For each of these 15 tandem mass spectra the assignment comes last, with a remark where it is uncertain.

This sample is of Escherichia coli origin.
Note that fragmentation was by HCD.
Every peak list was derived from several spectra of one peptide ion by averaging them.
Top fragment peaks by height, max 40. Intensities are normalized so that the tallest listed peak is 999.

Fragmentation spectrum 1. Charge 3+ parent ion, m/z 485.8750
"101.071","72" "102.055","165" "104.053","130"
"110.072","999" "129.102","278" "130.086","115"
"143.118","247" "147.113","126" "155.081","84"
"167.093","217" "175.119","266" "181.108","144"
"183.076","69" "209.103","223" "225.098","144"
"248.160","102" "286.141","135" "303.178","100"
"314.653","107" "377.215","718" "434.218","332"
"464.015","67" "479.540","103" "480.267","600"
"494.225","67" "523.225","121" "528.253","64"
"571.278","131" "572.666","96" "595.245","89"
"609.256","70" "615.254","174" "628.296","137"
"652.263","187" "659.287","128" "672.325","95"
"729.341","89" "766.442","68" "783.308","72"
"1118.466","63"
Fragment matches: {"imm. Q": 101.07, "imm. E": 102.06, "imm. M": 104.05, "imm. H": 110.07, "y1": 175.12, "a2": 181.11, "b2": 209.10, "y4++": 286.14, "y2": 303.18, "y3": 434.22, "y4": 571.28, "b5": 595.25, "y9-H2O++": 615.25}
Potential peptides:
#1 HAQEEM[+15.9949]T[+42.0106]HMQR (99%)
PTMs: oxidation on M6 and acetylation on T7
Calculated mass: 1454.6031 Da
Species: Escherichia coli

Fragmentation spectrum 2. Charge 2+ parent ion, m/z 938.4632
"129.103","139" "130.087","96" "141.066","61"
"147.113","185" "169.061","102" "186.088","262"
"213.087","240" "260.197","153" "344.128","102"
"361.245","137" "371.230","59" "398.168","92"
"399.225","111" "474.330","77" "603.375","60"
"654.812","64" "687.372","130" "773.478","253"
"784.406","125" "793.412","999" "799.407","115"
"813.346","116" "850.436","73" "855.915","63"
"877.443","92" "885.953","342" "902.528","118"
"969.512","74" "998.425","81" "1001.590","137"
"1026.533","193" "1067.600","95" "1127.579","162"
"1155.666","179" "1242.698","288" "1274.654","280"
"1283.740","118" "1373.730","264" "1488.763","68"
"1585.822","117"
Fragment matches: {"y1-H2O": 129.10, "y1-NH3": 130.09, "y1": 147.11, "b2-NH3": 169.06, "b2": 186.09, "y2": 260.20, "int(PDM)": 344.13, "y3": 361.25, "b4": 398.17, "int(VEGI)": 399.23, "y4": 474.33, "y5": 603.38, "y7": 773.48, "y8": 902.53, "y9": 1001.59}
Potential peptides:
#1 ANPDMSAM[+57.0215]VEGIELTLK (60%)
#2 ANPDM[+57.0215]SAMVEGIELTLK (35%)
The site of the modification is ambiguous.
Species: Escherichia coli

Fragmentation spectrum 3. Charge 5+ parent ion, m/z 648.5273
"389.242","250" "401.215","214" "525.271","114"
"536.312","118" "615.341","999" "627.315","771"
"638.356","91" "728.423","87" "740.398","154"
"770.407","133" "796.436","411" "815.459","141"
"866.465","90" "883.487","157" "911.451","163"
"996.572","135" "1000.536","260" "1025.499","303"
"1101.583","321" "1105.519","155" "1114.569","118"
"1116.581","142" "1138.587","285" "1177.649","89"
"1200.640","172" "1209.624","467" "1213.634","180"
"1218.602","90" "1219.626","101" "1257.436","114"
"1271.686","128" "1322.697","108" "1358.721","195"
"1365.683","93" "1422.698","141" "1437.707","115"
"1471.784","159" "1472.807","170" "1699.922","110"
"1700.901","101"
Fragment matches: {"y3": 389.24, "y4": 536.31, "y6": 796.44, "y7": 911.45, "y8": 1025.50, "b10": 1114.57, "y9": 1138.59, "y10": 1209.62, "b11": 1213.63, "y11": 1322.70}
Potential peptides:
#1 ELGTKDDLLEVAM[+15.9949]ELENIALNDPYFIEK (90%)
PTMs: oxidation on M13
Calculated mass: 3237.6003 Da
Species: Escherichia coli

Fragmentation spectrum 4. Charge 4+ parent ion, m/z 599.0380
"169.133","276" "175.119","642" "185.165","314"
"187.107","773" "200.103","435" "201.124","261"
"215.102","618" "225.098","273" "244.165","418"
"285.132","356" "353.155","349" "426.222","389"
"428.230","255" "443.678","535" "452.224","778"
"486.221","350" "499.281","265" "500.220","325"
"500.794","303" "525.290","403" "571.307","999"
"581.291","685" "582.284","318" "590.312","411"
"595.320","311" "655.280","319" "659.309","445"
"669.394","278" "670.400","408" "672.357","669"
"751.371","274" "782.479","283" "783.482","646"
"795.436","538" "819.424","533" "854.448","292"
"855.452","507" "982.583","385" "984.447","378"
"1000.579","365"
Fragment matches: {"y1": 175.12, "b2": 200.10, "y3": 426.22, "y4": 525.29, "y5": 672.36, "y6": 819.42}
Potential peptides:
#1 [+57.0215]-AASEAVKDAALSC[+57.0215]DQFFVNHR (65%)
#2 AASEAVK[+57.0215]DAALSC[+57.0215]DQFFVNHR (10%)
#3 AASE[+57.0215]AVKDAALSC[+57.0215]DQFFVNHR (5%)
#4 AASEAVKD[+57.0215]AALSC[+57.0215]DQFFVNHR (5%)
The site of the modification is ambiguous.
Species: Escherichia coli

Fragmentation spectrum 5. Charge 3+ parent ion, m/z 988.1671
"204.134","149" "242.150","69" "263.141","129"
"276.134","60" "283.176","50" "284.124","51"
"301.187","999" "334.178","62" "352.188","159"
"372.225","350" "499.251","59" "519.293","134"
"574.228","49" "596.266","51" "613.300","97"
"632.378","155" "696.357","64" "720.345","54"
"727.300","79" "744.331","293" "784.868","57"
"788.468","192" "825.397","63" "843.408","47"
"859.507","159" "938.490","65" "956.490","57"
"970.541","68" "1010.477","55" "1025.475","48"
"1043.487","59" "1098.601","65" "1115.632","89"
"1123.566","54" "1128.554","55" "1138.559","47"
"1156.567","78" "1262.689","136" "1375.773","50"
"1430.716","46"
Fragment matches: {"y2": 204.13, "b3": 242.15, "y3-H2O": 283.18, "y3": 301.19, "y4": 372.23, "b6": 499.25, "y5": 519.29, "b7-NH3": 596.27, "b7": 613.30, "y6": 632.38, "b8": 744.33, "y8": 788.47, "y9": 859.51, "y10-NH3": 970.54, "b11-H2O": 1025.48, "b11": 1043.49, "y11-NH3": 1098.60, "y11": 1115.63, "b12-H2O": 1138.56, "b12": 1156.57}
Potential peptides:
#1 AVAEGANMPTTIEATELF[+0.9840]QQAGVLFAPGK (99%)
PTMs: deamidation on F18
Calculated mass: 2961.4794 Da
Species: Escherichia coli

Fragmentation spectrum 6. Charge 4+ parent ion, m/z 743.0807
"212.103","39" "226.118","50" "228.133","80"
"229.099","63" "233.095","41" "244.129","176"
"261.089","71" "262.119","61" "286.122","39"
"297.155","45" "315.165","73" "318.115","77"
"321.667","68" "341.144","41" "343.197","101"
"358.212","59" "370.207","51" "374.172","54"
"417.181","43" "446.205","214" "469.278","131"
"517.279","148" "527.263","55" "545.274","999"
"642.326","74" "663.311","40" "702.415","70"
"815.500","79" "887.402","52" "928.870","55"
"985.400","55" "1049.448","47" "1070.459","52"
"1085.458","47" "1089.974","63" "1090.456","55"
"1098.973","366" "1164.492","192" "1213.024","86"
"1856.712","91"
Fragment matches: {"b2-H2O": 226.12, "int(GGL)": 228.13, "int(PM)": 229.10, "b2": 244.13, "int(PMG)": 286.12, "b3-H2O": 297.16, "b3": 315.17, "int(DAM)": 318.12, "b6++": 321.67, "int(DAMV)": 417.18, "b4": 446.21, "a5": 517.28, "b5-H2O": 527.26, "b5": 545.27, "b6": 642.33, "b9": 887.40, "y15++": 928.87, "y16++": 985.40, "y18++": 1070.46, "y19-H2O++": 1089.97, "y19-NH3++": 1090.46, "y19++": 1098.97, "y20++": 1164.49, "y21++": 1213.02, "y15": 1856.71}
Potential peptides:
#1 KDAMVPMGGLLCM[+15.9949]KDNSFFDVYTEC[-17.0265]R (90%)
PTMs: oxidation on M13 and ammonia loss on C25
Calculated mass: 2968.2938 Da

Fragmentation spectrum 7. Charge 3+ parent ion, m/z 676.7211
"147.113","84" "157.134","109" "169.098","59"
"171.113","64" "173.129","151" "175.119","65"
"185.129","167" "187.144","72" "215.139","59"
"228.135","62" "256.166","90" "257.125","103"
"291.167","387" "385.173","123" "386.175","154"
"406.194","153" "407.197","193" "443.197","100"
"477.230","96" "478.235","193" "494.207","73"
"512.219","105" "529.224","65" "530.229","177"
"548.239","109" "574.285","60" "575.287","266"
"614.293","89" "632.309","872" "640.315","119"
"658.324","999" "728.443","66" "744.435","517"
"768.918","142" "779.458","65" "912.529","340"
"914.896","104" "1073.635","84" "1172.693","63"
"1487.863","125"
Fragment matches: {"a2": 157.13, "b2": 185.13, "b3": 256.17, "b19++": 912.53}
Potential peptides:
#1 IAAANVPAFVSGKALKDAVK[+58.0055] (60%)
#2 something unlisted (40%)

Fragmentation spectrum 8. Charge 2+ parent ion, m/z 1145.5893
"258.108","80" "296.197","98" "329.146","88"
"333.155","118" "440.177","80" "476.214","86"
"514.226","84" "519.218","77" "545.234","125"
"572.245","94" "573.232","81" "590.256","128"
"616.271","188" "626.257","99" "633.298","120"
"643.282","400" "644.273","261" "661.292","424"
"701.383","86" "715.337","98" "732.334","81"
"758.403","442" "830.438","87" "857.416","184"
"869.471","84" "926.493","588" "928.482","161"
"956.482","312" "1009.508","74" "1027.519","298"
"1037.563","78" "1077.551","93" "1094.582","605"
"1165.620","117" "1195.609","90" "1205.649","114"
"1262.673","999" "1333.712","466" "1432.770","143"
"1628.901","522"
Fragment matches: {"int(GEA)": 258.11, "int(PVV)": 296.20, "int(GEAA)": 329.15, "b3": 333.16, "b5": 519.22, "b6-H2O": 572.25, "b6-NH3": 573.23, "b6": 590.26, "a7": 633.30, "b7-H2O": 643.28, "b7-NH3": 644.27, "b7": 661.29, "y15-NH3++": 758.40, "b9": 857.42, "a10": 928.48, "b10": 956.48, "b11-H2O": 1009.51, "b11": 1027.52, "y10-H2O": 1077.55, "b13": 1195.61}
Potential peptides:
#1 FGQGEAAPVVAPAPAPAPEVQTK[+58.0055] (90%)
PTMs: carboxymethylation on K23
Calculated mass: 2289.1641 Da
Species: Escherichia coli

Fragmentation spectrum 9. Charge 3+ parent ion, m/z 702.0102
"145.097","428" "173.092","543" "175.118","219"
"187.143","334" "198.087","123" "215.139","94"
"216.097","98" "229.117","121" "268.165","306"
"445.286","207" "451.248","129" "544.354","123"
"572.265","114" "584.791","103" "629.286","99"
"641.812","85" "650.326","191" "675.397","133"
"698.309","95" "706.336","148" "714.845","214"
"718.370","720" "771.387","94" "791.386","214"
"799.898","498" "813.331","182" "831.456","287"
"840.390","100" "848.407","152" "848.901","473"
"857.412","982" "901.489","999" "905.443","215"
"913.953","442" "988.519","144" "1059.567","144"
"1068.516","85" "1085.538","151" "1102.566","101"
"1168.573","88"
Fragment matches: {"a2": 145.10, "b2": 173.09, "y1": 175.12, "b3-H2O": 268.17, "y4": 445.29, "y8++": 451.25, "y5": 544.35, "y6": 675.40, "y8": 901.49, "y9": 988.52, "y10-NH3": 1085.54, "y10": 1102.57}
Potential peptides:
#1 ATIDGLENM[+57.0215]NSPEMVAAKR (65%)
#2 ATIDGLE[+57.0215]NMNSPEMVAAKR (15%)
#3 ATID[+57.0215]GLENMNSPEMVAAKR (10%)
The site of the modification is ambiguous.
Species: Escherichia coli

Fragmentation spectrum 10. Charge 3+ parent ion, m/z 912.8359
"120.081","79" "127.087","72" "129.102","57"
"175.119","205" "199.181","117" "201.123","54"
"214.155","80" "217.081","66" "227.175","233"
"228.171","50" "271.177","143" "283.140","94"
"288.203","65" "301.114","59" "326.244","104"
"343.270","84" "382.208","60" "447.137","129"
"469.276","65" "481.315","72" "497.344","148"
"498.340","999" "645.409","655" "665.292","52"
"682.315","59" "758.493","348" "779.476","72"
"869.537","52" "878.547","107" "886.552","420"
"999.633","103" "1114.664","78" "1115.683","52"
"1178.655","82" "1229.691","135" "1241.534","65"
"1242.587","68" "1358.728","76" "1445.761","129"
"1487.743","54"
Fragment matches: {"imm. F": 120.08, "y1": 175.12, "a2": 199.18, "int(LS)": 201.12, "int(SE)": 217.08, "b2": 227.18, "y2-NH3": 271.18, "int(PNA)": 283.14, "y2": 288.20, "int(NGE)": 301.11, "b3": 326.24, "int(PNAV)": 382.21, "int(SEDD)": 447.14, "y4-NH3": 481.32, "b4": 497.34, "y4": 498.34, "y5": 645.41, "y6": 758.49, "b7": 779.48, "b8": 878.55, "y7": 886.55, "y8": 999.63, "y9": 1114.66, "y9 iso1": 1115.68, "b11": 1178.66, "y10": 1229.69, "y11": 1358.73, "y12": 1445.76}
Potential peptides:
#1 LIVK[+43.0058]PNAVNGELSEDDIQLFPLLR (98%)
PTMs: carbamylation on K4
Calculated mass: 2735.4858 Da
Species: Escherichia coli

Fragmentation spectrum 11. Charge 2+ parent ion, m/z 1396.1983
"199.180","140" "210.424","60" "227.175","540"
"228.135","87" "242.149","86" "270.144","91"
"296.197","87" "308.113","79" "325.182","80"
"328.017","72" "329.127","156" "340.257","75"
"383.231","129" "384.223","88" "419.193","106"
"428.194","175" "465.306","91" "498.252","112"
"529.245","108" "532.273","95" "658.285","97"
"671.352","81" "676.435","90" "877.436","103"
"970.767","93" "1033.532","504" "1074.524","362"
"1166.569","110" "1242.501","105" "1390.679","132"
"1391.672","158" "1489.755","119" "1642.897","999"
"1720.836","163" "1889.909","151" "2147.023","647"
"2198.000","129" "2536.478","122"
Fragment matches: {"a2": 199.18, "b2": 227.18, "int(PGCA)": 329.13, "b3": 340.26, "int(LSSM)": 419.19, "int(PGCAV)": 428.19, "y4": 498.25, "int(PGCAVT)": 529.25, "y7": 877.44, "y9": 1033.53, "y12": 1390.68, "y12 iso1": 1391.67, "y13": 1489.76, "y17": 1889.91, "y20": 2147.02}
Potential peptides:
#1 ILLSSMPGCAVTEVEIDGVLHEYSTK (90%)
PTMs: none
Calculated mass: 2790.3820 Da
Species: Escherichia coli

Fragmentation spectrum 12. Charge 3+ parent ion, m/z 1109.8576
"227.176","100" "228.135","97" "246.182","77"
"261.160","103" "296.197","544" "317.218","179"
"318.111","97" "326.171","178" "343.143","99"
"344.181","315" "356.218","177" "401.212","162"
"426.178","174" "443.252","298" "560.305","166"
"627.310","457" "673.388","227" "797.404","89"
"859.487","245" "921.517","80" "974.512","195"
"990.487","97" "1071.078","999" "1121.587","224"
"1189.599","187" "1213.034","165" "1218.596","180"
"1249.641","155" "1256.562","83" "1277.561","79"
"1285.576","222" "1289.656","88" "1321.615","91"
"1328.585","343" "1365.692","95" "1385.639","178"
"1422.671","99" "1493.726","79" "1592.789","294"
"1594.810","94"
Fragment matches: {"y2": 246.18, "b3-H2O": 296.20, "y3": 317.22, "int(PID)": 326.17, "int(TLE)": 344.18, "int(LEL)": 356.22, "b4": 443.25, "y5": 560.31, "y6": 673.39, "y14++": 797.40, "y8": 859.49, "y9": 974.51, "y12": 1365.69}
Potential peptides:
#1 VTLELSGC[+57.0215]PIDANGFC[+57.0215]PMDKF[+0.9840]DSVLNEAVK (90%)
PTMs: carbamidomethylation on C8, carbamidomethylation on C16 and deamidation on F21
Calculated mass: 3326.5509 Da

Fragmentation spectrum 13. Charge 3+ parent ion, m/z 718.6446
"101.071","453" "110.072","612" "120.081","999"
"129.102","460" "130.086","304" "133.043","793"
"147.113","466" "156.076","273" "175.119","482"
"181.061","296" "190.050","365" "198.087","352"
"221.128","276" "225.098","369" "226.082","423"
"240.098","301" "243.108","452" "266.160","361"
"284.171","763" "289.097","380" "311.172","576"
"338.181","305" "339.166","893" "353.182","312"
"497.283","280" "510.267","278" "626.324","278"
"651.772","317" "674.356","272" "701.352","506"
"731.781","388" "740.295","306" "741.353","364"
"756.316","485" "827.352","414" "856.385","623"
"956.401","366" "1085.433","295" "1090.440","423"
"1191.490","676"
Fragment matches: {"a1": 101.07, "imm. H": 110.07, "imm. F": 120.08, "y1-H2O": 129.10, "y1-NH3": 130.09, "imm. C(cam)": 133.04, "y1": 147.11, "b2-H2O": 225.10, "b2-NH3": 226.08, "b2": 243.11, "y2-H2O": 266.16, "y2": 284.17, "int(C[+57.0215]Q)": 289.10, "b3-H2O": 338.18, "b3-NH3": 339.17, "y4": 497.28, "b5-H2O": 510.27, "y5": 626.32, "y11-NH3++": 731.78, "y11++": 740.30, "y6": 741.35, "y7": 856.39, "y8": 1090.44, "y9": 1191.49}
Potential peptides:
#1 QNLATFC[+57.0215]QTW[+47.9847]DDENVHK (99%)
PTMs: carbamidomethylation on C7 and trioxidation on W10
Calculated mass: 2152.9120 Da

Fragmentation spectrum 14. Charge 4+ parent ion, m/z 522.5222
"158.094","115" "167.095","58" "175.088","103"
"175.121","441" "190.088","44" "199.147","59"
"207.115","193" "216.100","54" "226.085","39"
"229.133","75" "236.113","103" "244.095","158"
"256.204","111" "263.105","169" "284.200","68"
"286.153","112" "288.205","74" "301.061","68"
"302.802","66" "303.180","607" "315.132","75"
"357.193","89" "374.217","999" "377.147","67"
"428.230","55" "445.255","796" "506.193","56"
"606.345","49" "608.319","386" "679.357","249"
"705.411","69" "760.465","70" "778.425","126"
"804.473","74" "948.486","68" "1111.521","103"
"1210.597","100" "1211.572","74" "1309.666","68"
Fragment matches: {"y1-NH3": 158.09, "y1": 175.12, "int(VV)": 199.15, "int(NE-CO)": 216.10, "int(NE-H2O)": 226.09, "y2-NH3": 229.13, "int(NE)": 244.10, "b2": 263.11, "int(ALV)": 284.20, "y3-NH3": 286.15, "y3": 303.18, "int(NEA)": 315.13, "y4-NH3": 357.19, "y4": 374.22, "b3": 377.15, "y5-NH3": 428.23, "y5": 445.26, "b4": 506.19, "y6": 608.32, "y7": 679.36, "y8": 778.43, "b9": 1111.52, "b10": 1210.60, "b11": 1309.67}
Potential peptides:
#1 DFNEALVH[+57.0215]QVVVAYAAGAR (95%)
PTMs: carbamidomethylation on H8
Calculated mass: 2086.0596 Da
Species: Escherichia coli

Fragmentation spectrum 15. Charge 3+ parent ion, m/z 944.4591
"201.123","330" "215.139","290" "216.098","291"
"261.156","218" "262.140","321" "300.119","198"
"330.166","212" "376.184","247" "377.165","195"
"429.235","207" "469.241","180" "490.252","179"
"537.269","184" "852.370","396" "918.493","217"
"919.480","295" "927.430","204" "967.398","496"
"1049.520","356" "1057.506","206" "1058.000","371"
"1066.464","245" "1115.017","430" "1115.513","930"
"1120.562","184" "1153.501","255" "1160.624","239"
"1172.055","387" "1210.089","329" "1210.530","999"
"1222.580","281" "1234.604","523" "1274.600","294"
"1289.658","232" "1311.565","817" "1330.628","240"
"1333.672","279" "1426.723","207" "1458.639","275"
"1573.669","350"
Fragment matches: {"y2": 262.14, "y3": 376.18, "b5-H2O": 469.24, "y9": 918.49, "b23++": 1172.06}
Potential peptides:
#1 AVNTTLNGGEQW[+3.9949]MHEGAIATGTVINDK (60%)
#2 something unlisted (40%)